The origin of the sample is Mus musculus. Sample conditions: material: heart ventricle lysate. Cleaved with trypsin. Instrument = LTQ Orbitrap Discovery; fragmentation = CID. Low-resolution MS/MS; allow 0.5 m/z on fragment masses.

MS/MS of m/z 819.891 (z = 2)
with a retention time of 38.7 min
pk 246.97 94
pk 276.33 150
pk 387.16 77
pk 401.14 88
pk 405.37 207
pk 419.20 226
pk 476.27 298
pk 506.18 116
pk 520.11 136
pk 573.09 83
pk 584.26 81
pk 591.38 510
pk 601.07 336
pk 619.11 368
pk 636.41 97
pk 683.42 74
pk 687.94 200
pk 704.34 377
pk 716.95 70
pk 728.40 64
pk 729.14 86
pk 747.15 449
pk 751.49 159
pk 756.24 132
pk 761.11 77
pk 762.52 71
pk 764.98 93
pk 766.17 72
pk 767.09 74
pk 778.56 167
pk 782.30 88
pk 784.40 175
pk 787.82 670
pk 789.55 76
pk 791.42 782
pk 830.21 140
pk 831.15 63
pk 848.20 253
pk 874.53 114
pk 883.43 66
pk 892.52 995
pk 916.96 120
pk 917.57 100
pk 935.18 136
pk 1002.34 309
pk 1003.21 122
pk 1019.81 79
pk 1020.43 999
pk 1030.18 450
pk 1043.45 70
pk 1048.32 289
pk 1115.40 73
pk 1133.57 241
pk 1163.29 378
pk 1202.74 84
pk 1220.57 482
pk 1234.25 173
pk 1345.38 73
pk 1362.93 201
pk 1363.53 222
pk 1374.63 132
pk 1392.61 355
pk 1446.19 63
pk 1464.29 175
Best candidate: M[Oxidation]VD[Carbamidomethyl]SLQTSLDAETR (prob. 60%) / [Carbamidomethyl]-M[Oxidation]VDSLQTSLDAETR (prob. 25%)
These differ only in where the modification sits.
Annotation, taking the likeliest candidate: b2 at 246.97 | y2 at 276.33 | b3-H2O at 401.14 | y3 at 405.37 | b3 at 419.20 | y4 at 476.27 | b4 at 506.18 | y5 at 591.38 | b5 at 619.11 | y12-H2O++ at 687.94 | y6 at 704.34 | b6-H2O at 729.14 | b6 at 747.15 | y7 at 791.42 | b7-H2O at 830.21 | b7-H2O 13C at 831.15 | b7 at 848.20 | y8 at 892.52 | b8 at 935.18 | y9 at 1020.43 | b9 at 1048.32 | y10-H2O at 1115.40 | y10 at 1133.57 | b10 at 1163.29 | y11 at 1220.57 | b12-H2O at 1345.38 | b12 at 1363.53 | y12-H2O at 1374.63 | y12 at 1392.61